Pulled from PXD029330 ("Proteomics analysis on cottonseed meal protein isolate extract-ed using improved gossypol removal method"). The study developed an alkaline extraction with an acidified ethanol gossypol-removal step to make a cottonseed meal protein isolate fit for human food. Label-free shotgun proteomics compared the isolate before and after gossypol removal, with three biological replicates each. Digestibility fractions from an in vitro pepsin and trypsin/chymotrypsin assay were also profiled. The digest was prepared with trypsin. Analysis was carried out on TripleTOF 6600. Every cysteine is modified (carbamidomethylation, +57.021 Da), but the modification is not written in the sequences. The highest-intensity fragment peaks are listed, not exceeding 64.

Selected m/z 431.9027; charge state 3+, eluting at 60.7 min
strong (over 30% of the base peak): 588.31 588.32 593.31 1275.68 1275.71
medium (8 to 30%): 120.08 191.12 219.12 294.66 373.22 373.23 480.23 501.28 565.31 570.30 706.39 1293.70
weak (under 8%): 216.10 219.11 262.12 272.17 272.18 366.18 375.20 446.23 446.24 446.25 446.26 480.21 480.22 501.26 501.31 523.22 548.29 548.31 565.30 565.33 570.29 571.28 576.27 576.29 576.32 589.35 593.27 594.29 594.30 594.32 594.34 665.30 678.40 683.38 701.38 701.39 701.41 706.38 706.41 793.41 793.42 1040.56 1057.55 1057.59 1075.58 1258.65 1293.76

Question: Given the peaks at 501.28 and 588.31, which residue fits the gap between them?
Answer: The gap amounts to 87.03; the matching residue is serine (S) at residue mass 87.03.

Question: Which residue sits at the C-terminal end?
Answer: Arginine, R.

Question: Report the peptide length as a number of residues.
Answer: It has 11 residues.

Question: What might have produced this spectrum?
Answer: FAFNLLSQTPR (near certain, 99%)

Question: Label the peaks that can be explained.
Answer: 272.17 [y2], 373.22 [y3], 501.28 [y4], 588.31 [y5], 294.66 [y5^2], 701.39 [y6], 1075.58 [y9], 366.18 [b3], 480.22 [b4], 593.31 [b5], 706.39 [b6], 793.42 [b7], 570.30 [y5-H2O], 571.28 [y5-NH3], 683.38 [y6-H2O], 1057.59 [y9-H2O], 565.30 [y10-NH3^2], 565.31 [a5], 1293.70 [p], 216.10 [SQ internal], 375.20 [FNL internal], 446.24 [AFNL internal], 120.08 [immonium F]

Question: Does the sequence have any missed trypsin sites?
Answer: No, none.

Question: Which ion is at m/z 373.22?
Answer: The peak at m/z 373.22 is the ion y3, which here means the last 3 residues (TPR), charge 1+.